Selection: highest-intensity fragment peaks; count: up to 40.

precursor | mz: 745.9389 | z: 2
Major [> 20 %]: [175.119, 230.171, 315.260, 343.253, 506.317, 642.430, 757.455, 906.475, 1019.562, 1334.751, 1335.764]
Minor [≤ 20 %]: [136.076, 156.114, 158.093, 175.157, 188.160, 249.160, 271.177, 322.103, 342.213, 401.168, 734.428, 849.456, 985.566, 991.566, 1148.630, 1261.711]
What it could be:
1. [+229.1629]-IYIDDGLLALR, 99%
Mass error: -5.0 ppm
Share of listed intensity explained: 84%
Bonds covered: 7 of 10
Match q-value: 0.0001
Protein match: Pyruvate kinase (pklr, Q7SXK3)
Protein's organism: Danio rerio
Observed mass: 1489.863 Da
Order not shown by the fragments: I3-D4, L8-L10
Fragment annotation: Y immonium (136.076), y1-NH3 (158.093), y1 (175.119), intact tag (230.171), y2-NH3 (271.177), a1 (315.260), y3-NH3 (342.213), b1 (343.253), IDDG internal (401.168), b2 (506.317), y6 (642.430), b4 (734.428), y7 (757.455), b5 (849.456), b6 (906.475), y9 (985.566), a7 (991.566), b7 (1019.562), y10 (1148.630)

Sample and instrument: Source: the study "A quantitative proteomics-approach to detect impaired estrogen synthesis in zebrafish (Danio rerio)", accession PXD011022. Material from Danio rerio was analysed. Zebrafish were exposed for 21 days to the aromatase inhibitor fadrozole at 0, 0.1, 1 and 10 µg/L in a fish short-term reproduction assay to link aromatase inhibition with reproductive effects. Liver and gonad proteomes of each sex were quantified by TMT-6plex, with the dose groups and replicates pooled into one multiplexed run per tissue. Conditions of this sample: material: liver; time: 21 days exposure. Digestion was done with trypsin. Spectrometer: Q Exactive.